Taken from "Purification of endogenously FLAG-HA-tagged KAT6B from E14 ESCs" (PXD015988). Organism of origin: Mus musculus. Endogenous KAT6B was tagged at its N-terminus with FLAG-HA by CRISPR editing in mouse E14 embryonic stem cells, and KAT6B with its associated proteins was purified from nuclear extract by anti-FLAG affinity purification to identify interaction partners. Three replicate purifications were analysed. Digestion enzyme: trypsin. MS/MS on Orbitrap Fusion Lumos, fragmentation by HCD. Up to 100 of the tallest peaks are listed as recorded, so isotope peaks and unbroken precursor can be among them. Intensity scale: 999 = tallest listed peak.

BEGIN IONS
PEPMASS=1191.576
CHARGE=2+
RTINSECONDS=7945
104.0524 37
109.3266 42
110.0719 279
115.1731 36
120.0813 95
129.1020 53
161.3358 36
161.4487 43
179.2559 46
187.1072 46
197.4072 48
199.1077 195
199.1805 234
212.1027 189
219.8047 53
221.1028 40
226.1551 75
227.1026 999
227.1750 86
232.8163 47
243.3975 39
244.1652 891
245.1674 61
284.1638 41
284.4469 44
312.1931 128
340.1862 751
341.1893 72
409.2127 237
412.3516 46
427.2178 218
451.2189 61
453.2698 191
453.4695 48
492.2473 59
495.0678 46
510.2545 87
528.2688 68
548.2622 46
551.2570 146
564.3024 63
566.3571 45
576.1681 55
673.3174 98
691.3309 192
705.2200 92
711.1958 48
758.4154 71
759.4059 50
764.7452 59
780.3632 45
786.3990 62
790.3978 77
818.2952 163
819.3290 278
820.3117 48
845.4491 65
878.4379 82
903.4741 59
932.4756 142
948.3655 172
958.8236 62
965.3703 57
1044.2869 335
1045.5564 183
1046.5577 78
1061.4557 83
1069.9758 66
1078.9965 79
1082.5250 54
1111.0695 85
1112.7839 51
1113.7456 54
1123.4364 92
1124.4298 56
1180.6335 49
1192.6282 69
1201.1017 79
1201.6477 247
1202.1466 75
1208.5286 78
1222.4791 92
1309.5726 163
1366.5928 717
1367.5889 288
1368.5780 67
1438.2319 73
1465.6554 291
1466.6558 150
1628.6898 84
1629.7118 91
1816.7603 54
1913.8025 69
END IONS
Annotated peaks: y2+ at 244.1652 | internal IPE at 340.1862 | y12+ at 1366.5928 | y13+ at 1465.6554 | y12+ M+1 at 1367.5889 | y7+ at 819.3290 | a2+ at 199.1805 | internal PEIS at 427.2178 | internal PEISTY at 691.3309 | b4+ at 453.2698 | y8+ at 948.3655 | y11+ at 1309.5726 | y13+ M+1 at 1466.6558 | F immonium at 120.0813 | b2+ at 227.1750 | y9+ at 1061.4557 | y10+ at 1208.5286 | y2-H2O+ at 226.1551 | internal IPE M+1 at 341.1893 | internal PEIST at 528.2688 | y19-NH3++ at 1069.9758 | y2+ M+1 at 245.1674 | internal STYV at 451.2189 | y1-H2O+ at 129.1020 | b5+ at 566.3571
Likeliest peptide: IIPEISTYVGTFLEGC(cam)QDDPK
Reliability: confident
Monoisotopic mass: 2381.1461 Da
Bonds covered: 11 of 20
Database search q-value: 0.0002
From protein: Myb-binding protein 1A (Mybbp1a, Q7TPV4)
Location: 346-366
Protein's organism: Mus musculus
Measured neutral mass: 2381.137 Da
Stretches of unproven order: P3-E4, S6-Y8, G15-D19, P20-K21